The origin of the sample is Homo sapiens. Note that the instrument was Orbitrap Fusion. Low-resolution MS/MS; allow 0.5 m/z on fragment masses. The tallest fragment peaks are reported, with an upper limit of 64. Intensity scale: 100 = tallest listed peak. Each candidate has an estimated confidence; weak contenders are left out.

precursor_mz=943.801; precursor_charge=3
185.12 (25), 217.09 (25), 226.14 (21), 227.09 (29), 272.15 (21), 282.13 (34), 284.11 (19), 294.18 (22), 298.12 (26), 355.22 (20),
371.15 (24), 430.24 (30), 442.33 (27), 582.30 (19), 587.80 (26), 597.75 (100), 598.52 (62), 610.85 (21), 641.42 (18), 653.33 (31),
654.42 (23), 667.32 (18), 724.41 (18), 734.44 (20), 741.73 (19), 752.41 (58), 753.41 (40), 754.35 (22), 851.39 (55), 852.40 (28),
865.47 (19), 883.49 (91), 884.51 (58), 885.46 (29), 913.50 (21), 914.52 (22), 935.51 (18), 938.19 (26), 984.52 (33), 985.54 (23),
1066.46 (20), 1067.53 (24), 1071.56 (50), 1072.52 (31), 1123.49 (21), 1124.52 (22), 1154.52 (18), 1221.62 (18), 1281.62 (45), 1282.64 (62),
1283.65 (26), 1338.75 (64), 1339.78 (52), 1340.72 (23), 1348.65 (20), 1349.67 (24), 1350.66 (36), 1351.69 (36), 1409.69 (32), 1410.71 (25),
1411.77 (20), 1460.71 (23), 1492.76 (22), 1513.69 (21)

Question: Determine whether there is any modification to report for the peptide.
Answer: Yes, the peptide is modified: a heavy SILAC label on R28.

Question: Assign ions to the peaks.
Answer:
- 185.12: y1
- 272.15: y2
- 430.24: y4
- 442.33: y8(2+)
- 582.30: b5
- 610.85: b12(2+)
- 641.42: y12(2+) or y6-NH3
- 653.33: b6
- 724.41: a7
- 734.44: b7-H2O
- 752.41: b7
- 851.39: b8
- 852.40: b8 M+1
- 865.47: y8-H2O
- 883.49: y8
- 884.51: y8 M+1
- 914.52: b19-H2O(2+)
- 984.52: y9
- 985.54: y9 M+1
- 1066.46: b10
- 1071.56: y10
- 1072.52: y10 M+1
- 1123.49: b11
- 1124.52: y23(2+)
- 1281.62: y12
- 1338.75: y13
- 1339.78: y13 M+1
- 1349.67: b13
- 1409.69: y14
- 1410.71: y14 M+1

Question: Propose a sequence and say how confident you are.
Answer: {"HTVEDAVVSQGPEAAGPLSTPQEVSASR(+10)": "99%"}

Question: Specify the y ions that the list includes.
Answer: y1, y2, y4, y8, y9, y10, y12, y13, y14 and y23.